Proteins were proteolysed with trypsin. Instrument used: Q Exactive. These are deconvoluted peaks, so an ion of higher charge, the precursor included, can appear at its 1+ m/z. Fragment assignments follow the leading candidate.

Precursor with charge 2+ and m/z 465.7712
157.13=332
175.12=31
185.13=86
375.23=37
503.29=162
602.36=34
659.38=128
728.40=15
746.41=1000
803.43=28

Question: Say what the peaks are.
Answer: y1 +R at 175.12, y3 +TV at 375.23, y4 +Q at 503.29, y5 +V at 602.36, y6 +G at 659.38, y7 +S at 746.41, b2 +AI at 185.13, y7-18 at 728.40, a2 at 157.13

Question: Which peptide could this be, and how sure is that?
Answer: AISGVQTVR
ID confidence: almost certain

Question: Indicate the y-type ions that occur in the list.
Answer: y1, y3, y4, y5, y6 and y7.

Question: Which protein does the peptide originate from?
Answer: protein-synthesizing GTPase (At4g18330, F4JQU1), residues 58 to 66 (not unique: other genes encoding it, 7).

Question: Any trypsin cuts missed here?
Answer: No, none.

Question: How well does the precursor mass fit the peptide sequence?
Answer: Compared with the calculated m/z (465.7720), the error amounts to -1.7 ppm.